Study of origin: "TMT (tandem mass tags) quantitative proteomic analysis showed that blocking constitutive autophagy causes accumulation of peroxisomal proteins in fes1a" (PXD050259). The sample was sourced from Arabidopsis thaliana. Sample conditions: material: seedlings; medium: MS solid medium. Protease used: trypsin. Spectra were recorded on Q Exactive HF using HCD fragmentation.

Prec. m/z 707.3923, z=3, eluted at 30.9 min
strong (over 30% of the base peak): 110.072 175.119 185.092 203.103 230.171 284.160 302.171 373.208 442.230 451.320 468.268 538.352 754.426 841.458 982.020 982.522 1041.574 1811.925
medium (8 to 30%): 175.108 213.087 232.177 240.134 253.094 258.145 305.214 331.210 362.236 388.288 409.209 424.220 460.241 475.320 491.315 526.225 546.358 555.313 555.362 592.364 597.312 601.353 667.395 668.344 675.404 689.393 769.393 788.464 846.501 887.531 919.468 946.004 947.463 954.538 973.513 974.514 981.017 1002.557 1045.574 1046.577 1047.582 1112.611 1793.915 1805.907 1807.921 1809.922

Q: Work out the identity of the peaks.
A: y(1) +R = 175.119, y(3) +GV = 331.210, y(4) +H = 468.268, y(5) +E = 597.312, y(6) +A = 668.344, y(7) +T = 769.393, y(8)^2 +K(+304.21) = 601.353, b(1) +(+304.21)-G = 362.236, b(2) +L = 475.320, b(3) +A = 546.358, b(4) +E = 675.404, b(6) +ED = 919.468, imm(H) = 110.072, whole tag = 305.214

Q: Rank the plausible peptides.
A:
1) (+304.21)-GLAEEDK(+304.21)TAEHGVR (confidence 0.99)

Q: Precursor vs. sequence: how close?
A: m/z (calc) = 707.3912; error = +1.5 ppm.

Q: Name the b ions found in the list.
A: b1, b2, b3, b4 and b6.

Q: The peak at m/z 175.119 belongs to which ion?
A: What appears at m/z 175.119 is y(1), namely the last residue (R), charge 1+.